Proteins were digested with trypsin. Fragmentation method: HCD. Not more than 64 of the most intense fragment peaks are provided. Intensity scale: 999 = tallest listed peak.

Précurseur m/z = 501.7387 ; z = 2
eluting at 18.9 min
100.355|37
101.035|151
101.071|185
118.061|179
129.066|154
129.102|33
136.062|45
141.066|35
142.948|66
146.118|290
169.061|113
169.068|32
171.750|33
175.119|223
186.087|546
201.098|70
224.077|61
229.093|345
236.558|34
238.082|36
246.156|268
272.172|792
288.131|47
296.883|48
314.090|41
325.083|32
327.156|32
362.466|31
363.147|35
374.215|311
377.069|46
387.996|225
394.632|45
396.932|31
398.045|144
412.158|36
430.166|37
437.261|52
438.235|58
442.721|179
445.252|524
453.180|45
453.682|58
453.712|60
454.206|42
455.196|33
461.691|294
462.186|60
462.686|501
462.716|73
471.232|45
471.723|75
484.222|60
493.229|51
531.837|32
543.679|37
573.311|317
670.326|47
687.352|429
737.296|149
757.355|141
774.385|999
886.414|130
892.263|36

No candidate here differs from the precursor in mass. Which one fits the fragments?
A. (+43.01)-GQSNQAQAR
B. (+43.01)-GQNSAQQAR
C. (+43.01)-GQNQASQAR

Option A: (+43.01)-GQSNQAQAR. b and y ions that find a matching peak: 10 for A, 8 for B and 6 for C.

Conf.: confident, 99%
Fragment annotation:
101.035 → b1
101.071 → imm(Q)
175.119 → y1
201.098 → a2
229.093 → b2
246.156 → y2
288.131 → a3
374.215 → y3
412.158 → b4-H2O
430.166 → b4
442.721 → y8-H2O++
445.252 → y4
493.229 → parent-NH3++
573.311 → y5
670.326 → y6-NH3
687.352 → y6
757.355 → y7-NH3
774.385 → y7